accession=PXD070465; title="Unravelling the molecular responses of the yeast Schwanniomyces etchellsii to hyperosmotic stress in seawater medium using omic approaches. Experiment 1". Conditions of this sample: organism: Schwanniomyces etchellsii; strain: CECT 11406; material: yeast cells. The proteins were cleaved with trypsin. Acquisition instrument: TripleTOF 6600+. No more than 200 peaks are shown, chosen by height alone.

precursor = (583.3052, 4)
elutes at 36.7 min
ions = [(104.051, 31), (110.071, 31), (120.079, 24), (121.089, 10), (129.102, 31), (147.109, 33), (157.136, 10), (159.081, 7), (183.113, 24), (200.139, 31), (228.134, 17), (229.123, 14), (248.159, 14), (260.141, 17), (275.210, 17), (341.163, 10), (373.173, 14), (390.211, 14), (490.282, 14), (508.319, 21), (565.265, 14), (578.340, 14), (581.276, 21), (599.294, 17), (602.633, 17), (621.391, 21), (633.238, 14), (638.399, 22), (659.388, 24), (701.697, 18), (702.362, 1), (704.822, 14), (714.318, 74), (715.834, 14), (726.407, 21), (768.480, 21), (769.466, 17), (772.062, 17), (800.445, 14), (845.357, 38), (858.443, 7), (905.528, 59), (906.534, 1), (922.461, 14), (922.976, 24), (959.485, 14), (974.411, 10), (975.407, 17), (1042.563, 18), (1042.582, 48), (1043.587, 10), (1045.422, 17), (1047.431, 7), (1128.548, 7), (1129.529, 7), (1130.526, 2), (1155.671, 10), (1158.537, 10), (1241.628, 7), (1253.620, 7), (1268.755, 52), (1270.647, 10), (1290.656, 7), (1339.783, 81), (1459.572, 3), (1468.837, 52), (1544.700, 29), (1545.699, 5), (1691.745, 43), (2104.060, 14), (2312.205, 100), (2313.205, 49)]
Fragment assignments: 1339.783 is y11 | 714.318 is b6-17 | 905.528 is y7 | 1468.837 is y12 | 1268.755 is y10 | 1042.582 is y8 | 845.357 is b7-17 | 110.071 is imm H | 129.102 is y1-18 | 104.051 is imm M | 200.139 is a2 | 120.079 is imm F | 508.319 is y4 | 621.391 is y5 | 726.407 is y12-17^2+ | 768.480 is y6 | 701.697 is y17^3+ | 228.134 is b2 | 260.141 is internal MK | 599.294 is b5-17 | 1045.422 is b9-17 | 578.340 is y9^2+ | 248.159 is y2 | 373.173 is internal KED | 490.282 is y12^3+ | 704.822 is b12-17^2+ | 800.445 is y13^2+ | 922.461 is y15^2+ | 959.485 is b16-18^2+ | 341.163 is b3-18 | 974.411 is b8-17 | 1043.587 is y8 M+1 | 1155.671 is y9 | 1158.537 is b10-17 | 906.534 is y7 M+1
Shortlist:
1. QVMKEDMEALIHHFLLFTK 0.99
Monoisotopic mass: 2329.1963 Da
Bonds covered: 13 of 18
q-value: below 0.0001
Measured neutral mass: 2329.192 Da